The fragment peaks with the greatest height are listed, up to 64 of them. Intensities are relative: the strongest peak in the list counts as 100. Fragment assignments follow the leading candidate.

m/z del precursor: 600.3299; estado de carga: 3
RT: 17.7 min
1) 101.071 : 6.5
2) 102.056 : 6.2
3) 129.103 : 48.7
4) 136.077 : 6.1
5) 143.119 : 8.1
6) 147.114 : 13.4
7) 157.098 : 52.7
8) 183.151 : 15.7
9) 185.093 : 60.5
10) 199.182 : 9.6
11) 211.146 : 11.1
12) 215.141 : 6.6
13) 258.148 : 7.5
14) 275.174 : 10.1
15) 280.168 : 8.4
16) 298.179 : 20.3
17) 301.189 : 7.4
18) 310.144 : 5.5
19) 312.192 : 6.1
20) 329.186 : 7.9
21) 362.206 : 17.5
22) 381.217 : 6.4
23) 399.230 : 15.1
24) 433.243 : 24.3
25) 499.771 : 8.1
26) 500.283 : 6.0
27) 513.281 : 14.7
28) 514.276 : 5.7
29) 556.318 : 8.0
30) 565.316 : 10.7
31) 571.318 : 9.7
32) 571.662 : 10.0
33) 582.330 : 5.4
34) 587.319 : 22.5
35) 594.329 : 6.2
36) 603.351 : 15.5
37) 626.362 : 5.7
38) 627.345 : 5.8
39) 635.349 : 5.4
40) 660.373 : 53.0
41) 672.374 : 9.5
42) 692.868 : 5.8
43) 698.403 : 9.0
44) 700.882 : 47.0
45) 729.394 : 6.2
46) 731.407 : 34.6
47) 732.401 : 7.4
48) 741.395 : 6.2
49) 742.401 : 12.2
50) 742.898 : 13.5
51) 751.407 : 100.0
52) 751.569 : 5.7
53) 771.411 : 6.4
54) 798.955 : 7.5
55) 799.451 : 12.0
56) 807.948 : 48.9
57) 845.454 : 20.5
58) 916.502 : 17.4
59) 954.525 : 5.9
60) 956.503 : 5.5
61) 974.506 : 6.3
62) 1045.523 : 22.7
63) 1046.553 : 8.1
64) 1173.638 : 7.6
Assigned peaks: y1 at 147.114 | y2 at 275.174 | y3 at 362.206 | y4 at 433.243 | y6 at 603.351 | y7 at 660.373 | y8 at 731.407 | y9 at 845.454 | y10 at 916.502 | y11 at 1045.523 | y12 at 1173.638 | y12^2 at 587.319 | y14^2 at 672.374 | y15^2 at 700.882 | y16^2 at 751.407 | y17^2 at 807.948 | y18^3 at 571.318 | b2 at 185.093 | b3 at 298.179 | b4 at 399.230 | b7 at 626.362 | b10 at 954.525 | y1-H2O at 129.103 | y2-NH3 at 258.148 | y13-NH3^2 at 635.349 | y16-H2O^2 at 742.401 | y16-NH3^2 at 742.898 | y17-H2O^2 at 798.955 | b3-H2O at 280.168 | b4-H2O at 381.217 | a2 at 157.098 | parent-H2O^3 at 594.329 | int(PL-CO) at 183.151 | int(PL) at 211.146 | int(LT) at 215.141 | int(PLT) at 312.192 | int(KEA) at 329.186 | imm(Q) at 101.071 | imm(E) at 102.056 | y17-H2O^2 isotope at 799.451
Suggested sequence: SPLTGGIKEANAGGIASQK (very strong)
Mods: none
Precursor error: +5.2 ppm
Intensity explained: 82%
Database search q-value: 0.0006

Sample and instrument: Source species: Desulfofundulus sp. TPOSR. Recorded for this sample: strain: TPOSR (DSM 110707); genome: GCF_011393055.1; material: cells; treatment: methanol (20 mM) as electron donor; time: mid-exponential phase. The peptides result from digestion with trypsin. Recorded with HCD fragmentation (instrument: Orbitrap Exploris 480).